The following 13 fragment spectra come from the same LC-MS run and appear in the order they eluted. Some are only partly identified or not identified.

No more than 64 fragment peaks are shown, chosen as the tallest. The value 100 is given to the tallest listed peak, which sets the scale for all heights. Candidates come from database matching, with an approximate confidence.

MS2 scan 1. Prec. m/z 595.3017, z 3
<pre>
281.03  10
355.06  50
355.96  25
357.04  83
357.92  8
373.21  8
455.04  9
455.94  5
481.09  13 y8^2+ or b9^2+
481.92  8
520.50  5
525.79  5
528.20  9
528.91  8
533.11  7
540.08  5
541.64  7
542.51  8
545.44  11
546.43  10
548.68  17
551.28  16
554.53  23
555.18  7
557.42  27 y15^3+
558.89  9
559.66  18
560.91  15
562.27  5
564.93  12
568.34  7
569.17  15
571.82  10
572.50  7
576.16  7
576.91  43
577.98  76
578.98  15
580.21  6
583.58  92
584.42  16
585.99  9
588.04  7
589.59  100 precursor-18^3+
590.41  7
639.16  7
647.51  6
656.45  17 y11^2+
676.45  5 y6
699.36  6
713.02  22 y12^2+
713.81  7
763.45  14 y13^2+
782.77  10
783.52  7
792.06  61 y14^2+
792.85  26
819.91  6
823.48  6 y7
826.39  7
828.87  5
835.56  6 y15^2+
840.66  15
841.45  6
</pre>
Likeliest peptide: NSGTLHTLHFAHTYGK, 0.99
Precursor error: +1.7 ppm
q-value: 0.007

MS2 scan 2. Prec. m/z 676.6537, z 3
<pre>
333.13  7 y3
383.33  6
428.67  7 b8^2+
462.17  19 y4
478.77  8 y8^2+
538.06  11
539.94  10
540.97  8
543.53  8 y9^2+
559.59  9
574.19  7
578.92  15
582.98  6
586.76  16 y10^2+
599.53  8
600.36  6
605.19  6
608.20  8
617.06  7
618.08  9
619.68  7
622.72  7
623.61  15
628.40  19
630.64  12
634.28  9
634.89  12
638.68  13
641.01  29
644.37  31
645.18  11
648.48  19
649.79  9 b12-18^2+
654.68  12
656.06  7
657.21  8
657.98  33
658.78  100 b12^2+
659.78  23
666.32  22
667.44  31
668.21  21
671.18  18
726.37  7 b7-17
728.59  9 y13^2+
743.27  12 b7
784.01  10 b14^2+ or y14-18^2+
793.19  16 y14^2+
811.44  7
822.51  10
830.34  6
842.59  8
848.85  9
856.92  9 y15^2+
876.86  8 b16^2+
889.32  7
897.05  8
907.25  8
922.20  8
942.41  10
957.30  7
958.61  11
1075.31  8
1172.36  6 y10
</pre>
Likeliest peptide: DAEKEGLISEDELHQ(deam)GEK, 0.98
Precursor error: +3.0 ppm
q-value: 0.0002

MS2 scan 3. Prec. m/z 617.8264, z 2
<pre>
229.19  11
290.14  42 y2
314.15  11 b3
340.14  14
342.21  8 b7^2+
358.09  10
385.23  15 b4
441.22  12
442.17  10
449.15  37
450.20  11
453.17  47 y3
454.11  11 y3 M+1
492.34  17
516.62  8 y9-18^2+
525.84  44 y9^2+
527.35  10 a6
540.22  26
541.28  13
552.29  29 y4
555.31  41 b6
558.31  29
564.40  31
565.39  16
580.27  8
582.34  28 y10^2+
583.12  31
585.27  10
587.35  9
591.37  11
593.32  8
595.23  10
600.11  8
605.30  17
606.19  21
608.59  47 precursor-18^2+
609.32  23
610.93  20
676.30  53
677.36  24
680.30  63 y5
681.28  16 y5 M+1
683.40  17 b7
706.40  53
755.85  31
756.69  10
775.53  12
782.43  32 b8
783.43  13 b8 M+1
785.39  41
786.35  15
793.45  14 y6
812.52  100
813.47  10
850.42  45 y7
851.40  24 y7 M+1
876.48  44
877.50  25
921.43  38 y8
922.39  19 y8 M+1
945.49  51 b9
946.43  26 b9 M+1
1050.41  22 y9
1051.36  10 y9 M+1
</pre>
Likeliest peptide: AIEAGIQVYN(deam)R, 0.98
Precursor error: +2.3 ppm
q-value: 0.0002

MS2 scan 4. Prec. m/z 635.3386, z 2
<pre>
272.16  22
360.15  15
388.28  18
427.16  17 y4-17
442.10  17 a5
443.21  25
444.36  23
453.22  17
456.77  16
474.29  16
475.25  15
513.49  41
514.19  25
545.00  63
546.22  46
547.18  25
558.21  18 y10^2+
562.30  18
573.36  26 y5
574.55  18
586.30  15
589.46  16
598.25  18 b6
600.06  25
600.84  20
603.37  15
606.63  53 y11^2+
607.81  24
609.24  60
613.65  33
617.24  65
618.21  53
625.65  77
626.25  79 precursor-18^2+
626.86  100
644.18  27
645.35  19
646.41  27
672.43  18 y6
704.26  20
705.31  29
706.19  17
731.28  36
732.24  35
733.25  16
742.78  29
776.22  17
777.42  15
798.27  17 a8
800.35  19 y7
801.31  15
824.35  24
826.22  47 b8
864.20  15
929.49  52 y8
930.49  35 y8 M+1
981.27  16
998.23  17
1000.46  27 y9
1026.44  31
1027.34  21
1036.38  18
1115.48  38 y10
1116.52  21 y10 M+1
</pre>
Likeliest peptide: GPN(deam)AEQVEIALK, 0.95
Precursor error: +1.1 ppm
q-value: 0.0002

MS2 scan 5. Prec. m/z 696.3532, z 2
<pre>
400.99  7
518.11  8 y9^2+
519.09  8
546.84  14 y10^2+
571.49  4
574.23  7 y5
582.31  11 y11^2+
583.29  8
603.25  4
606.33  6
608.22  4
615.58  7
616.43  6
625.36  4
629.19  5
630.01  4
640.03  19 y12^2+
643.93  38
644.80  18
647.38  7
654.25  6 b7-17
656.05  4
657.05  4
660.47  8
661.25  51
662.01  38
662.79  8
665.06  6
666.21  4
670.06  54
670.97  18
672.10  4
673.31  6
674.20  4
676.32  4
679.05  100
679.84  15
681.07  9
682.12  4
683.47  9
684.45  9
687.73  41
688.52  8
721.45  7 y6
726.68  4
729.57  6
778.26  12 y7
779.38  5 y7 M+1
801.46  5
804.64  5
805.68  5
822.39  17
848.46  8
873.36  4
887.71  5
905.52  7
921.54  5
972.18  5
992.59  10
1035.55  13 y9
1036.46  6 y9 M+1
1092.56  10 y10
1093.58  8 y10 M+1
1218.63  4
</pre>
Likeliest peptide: LN(deam)AGPC(cam)GFNTVIK, 0.99
Precursor error: +0.3 ppm
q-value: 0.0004

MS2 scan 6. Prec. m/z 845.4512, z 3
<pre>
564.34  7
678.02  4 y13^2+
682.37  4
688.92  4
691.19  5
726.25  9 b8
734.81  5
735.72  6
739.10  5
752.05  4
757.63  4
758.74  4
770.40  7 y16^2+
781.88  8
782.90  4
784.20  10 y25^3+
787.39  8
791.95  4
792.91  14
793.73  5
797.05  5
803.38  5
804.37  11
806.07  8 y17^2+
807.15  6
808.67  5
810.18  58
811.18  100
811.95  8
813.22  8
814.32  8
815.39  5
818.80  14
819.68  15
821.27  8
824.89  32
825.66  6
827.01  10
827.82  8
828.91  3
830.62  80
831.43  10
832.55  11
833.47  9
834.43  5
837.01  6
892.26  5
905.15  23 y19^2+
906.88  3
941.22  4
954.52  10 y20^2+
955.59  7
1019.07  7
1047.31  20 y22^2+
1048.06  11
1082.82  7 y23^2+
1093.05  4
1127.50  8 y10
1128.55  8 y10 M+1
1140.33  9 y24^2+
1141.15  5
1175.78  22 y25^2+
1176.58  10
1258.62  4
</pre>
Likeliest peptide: ALADAGQVVVAAGGGGIPVYAQGN(deam)HLK, 0.65; or ALADAGQVVVAAGGGGIPVYAQ(deam)GNHLK, 0.25
Too few site-determining ions to place the modification firmly.

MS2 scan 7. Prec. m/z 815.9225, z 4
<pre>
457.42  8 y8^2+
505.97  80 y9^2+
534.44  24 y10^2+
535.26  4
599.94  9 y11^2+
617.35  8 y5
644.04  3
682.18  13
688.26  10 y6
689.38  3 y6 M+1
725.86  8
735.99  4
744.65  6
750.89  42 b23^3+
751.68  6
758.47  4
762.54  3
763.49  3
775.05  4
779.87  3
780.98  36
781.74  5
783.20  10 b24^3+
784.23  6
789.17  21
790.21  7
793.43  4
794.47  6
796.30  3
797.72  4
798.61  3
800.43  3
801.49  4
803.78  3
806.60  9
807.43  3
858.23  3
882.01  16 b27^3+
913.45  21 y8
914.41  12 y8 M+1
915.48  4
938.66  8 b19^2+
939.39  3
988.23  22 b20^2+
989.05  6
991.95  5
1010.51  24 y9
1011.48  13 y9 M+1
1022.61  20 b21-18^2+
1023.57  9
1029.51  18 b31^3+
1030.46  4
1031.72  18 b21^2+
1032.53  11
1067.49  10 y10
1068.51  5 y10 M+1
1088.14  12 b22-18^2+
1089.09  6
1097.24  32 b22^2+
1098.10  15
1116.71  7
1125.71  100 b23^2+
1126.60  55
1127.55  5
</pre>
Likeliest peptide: AGLEAALELKDAN(deam)GAHITVVSMGPPQADDVLR picked at isotope +1, 0.60

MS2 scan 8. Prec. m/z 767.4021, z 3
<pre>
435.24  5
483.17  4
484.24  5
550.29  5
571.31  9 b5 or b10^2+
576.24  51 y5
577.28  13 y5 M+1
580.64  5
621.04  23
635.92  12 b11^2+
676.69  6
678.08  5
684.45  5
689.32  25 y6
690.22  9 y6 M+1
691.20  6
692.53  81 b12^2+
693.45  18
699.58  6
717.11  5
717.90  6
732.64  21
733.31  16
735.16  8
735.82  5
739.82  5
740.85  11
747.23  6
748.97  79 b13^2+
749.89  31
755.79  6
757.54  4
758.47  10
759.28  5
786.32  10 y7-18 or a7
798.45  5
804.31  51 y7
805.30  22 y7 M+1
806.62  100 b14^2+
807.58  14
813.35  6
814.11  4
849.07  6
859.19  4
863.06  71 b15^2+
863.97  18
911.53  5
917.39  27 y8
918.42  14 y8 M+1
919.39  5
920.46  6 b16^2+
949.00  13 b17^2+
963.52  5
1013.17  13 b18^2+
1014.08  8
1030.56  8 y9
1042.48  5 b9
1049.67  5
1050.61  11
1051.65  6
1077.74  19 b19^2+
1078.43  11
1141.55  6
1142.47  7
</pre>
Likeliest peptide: LNEITKDDIVELIDIN(deam)GQEK, 0.95
Precursor error: +2.2 ppm
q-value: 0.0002

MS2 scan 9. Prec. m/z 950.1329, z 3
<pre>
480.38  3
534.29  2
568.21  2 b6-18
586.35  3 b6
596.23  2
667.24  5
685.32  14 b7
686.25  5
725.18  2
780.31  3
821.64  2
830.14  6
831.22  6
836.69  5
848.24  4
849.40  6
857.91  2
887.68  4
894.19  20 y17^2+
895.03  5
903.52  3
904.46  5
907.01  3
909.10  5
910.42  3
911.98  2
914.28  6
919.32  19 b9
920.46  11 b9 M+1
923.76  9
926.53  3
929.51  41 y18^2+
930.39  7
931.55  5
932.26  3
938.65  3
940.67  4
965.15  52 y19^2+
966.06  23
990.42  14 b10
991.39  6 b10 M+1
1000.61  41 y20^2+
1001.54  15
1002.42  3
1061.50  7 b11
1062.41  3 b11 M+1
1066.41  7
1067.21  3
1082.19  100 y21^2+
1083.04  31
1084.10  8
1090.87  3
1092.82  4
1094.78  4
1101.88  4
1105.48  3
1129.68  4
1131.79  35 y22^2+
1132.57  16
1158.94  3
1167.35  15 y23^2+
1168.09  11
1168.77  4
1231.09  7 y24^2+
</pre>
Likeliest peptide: ADAEQAVYAAADNSLAAIAAEKEAEAQR picked at isotope +1, 0.90
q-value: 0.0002

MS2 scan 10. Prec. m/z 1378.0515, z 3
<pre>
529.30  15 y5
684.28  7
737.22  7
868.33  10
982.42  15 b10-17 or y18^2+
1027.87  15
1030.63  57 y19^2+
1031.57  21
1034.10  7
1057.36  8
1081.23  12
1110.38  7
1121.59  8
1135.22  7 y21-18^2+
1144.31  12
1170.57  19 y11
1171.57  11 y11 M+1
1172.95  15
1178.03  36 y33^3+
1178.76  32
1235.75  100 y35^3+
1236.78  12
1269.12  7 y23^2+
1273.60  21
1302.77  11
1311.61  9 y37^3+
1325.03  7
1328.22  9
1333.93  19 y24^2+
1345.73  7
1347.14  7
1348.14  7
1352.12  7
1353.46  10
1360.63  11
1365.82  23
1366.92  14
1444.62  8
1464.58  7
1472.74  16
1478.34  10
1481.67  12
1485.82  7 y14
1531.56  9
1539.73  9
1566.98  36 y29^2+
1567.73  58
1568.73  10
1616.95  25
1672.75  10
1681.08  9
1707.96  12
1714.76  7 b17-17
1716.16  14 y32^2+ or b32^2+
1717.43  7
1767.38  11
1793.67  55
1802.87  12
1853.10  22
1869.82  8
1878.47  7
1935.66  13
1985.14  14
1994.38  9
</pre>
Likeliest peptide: QAIDGDTAQVGPQIAEHLNIPNISYAEDIKVEGDAVIVK picked at isotope +1, 0.45; or QAIDGDTAQVGPQ(deam)IAEHLNIPNISYAEDIKVEGDAVIVK, 0.15; or QAIDGDTAQVGPQIAEHLN(deam)IPNISYAEDIKVEGDAVIVK, 0.15; or QAIDGDTAQVGPQIAEHLNIPN(deam)ISYAEDIKVEGDAVIVK, 0.05
A deamidated peptide is hard to tell from a heavier isotope of the unmodified one.

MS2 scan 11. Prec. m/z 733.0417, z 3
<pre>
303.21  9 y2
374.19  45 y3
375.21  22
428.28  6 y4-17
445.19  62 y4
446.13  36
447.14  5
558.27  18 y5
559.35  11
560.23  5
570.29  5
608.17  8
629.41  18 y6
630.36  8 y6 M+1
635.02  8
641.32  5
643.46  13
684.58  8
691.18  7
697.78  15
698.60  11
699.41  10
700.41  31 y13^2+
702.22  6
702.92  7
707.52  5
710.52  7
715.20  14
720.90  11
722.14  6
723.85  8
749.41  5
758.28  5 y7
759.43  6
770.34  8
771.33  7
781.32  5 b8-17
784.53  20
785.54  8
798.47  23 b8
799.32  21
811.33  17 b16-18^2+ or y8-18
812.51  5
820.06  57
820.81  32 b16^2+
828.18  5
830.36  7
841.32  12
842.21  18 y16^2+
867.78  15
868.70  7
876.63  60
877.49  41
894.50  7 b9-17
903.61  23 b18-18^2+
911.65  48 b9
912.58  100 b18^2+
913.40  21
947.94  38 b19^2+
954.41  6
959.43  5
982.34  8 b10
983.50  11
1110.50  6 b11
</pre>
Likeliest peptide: QADAELAVIAQQ(deam)EAEALAAQR, 0.45; or QADAELAVIAQ(deam)QEAEALAAQR, 0.15
Too few site-determining ions to place the modification firmly.

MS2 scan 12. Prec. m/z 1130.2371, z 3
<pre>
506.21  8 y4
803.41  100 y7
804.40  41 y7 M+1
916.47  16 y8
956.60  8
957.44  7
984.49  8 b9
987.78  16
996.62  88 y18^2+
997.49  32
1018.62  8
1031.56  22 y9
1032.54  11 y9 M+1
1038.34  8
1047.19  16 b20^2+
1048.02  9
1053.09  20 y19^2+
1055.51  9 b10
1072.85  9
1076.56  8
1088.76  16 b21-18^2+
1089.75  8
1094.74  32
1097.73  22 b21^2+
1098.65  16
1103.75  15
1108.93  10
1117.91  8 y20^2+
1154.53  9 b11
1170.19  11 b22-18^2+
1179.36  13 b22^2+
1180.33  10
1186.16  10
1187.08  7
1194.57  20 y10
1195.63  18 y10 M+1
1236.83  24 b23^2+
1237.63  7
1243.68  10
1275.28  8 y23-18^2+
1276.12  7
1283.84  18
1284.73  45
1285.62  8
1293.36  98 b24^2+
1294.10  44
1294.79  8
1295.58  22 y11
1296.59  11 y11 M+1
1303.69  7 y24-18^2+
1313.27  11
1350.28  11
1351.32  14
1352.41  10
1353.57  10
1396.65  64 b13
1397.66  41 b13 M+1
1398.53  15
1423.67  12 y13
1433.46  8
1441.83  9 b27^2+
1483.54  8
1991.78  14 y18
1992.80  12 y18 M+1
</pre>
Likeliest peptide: IVHISVN(deam)GYAVEIPLNEDGATYDIPSLTTER picked at isotope +1, 0.90

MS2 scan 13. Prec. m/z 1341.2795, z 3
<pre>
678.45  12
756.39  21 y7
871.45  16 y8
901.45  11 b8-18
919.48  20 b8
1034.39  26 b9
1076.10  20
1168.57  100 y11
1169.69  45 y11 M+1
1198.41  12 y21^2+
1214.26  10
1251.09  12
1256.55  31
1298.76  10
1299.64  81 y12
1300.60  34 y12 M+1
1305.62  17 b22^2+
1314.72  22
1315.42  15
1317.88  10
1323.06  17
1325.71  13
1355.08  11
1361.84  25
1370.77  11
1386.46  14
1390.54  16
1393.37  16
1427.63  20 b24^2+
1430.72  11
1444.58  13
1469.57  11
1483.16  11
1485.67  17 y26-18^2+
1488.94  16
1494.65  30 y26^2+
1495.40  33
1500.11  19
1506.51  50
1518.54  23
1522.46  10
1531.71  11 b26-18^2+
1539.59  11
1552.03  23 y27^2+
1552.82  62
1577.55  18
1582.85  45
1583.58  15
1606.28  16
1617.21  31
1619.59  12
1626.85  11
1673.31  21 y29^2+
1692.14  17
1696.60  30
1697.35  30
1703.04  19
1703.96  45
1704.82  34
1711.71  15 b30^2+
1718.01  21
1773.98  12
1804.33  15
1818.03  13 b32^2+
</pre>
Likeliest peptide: VTLYSILEDPM(ox)TSC(cam)GC(cam)FEC(cam)IC(cam)GIMPEAN(deam)GVVIVNR, 0.85
Precursor error: +1.4 ppm
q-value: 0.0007

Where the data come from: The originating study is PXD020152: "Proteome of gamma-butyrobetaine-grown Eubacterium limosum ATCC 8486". The sample was prepared from Eubacterium limosum. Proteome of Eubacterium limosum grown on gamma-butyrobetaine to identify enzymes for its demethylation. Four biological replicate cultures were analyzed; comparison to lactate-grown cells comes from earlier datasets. Conditions of this sample: strain: ATCC 8486; genome: CP019962.1; material: cells; treatment: gamma-butyrobetaine as growth substrate; dose: 50 mM; medium: defined anaerobic low salt medium. Cleavage enzyme: trypsin. The instrument used was Orbitrap Fusion. MS2 resolution: low (0.5 m/z tolerance).